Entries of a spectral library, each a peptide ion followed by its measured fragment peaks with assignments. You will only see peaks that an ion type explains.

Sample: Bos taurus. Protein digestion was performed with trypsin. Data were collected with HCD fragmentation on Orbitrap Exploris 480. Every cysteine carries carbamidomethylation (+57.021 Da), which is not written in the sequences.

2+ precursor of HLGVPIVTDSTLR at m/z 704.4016
110.071  686 = H immonium, 175.119  146 = y1, 223.155  438 = a2, 251.150  564 = b2, 290.161  104 = b3-H2O, 308.172  288 = b3, 379.245  189 = a4, 407.240  324 = b4, 476.283  167 = y4, 791.425  75 = y7
1001.562  999 = y9, 1157.653  593 = y11, 1270.739  160 = y12
Probability correct: 0.99